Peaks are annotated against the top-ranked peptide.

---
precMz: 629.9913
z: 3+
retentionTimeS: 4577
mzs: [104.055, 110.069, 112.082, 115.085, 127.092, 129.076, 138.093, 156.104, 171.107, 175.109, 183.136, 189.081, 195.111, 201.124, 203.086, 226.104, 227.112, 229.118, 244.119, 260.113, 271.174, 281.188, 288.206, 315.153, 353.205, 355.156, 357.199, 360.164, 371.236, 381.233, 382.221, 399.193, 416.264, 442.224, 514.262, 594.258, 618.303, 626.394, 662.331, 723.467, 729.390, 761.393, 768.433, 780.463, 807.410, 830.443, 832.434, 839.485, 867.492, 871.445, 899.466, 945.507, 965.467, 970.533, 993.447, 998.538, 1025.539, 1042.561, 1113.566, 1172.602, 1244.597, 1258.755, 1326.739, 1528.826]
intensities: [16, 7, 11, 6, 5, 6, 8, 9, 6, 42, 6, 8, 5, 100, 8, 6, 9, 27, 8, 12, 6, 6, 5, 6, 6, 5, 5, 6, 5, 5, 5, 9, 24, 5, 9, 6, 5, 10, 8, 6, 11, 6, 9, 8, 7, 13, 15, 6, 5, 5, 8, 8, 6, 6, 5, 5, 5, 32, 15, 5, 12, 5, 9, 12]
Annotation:
mz,ion
288.206,y2 +LR
416.264,y3 +Q
662.331,y5 +MD
761.393,y6 +V
832.434,y7 +A
945.507,y8 +I
1042.561,y9 +P
1326.739,y12 +GAR
729.390,y13 2+ +M
1528.826,y14 +A
830.443,y15 2+ +M
229.118,b2 +DI
360.164,b3 +M
271.174,y2-NH3
514.262,y4-NH3
1025.539,y9-NH3
201.124,a2
203.086,internal MA
382.221,internal GARP
104.055,Imm-M
Putative peptide: DIMAMGARPIAVMDQLR
How sure: almost certain, 99%
Chemical formula: C79H138N24O23S3
Explained intensity: 49%
Bond coverage: 11 of 16
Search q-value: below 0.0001
Source protein: Phosphoribosylformylglycinamidine synthase subunit PurL (purL, Q8NMI5)
Location: 131-147

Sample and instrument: The sample analysed here came from Corynebacterium glutamicum ATCC 13032. Conditions of this sample: strain: ATCC 13032; genotype: wild type; material: cells; medium: glucose minimal medium; time: late exponential phase; treatment: regular iron; dose: 36 µM iron. The sample was digested using trypsin. Note that the instrument was TripleTOF 6600.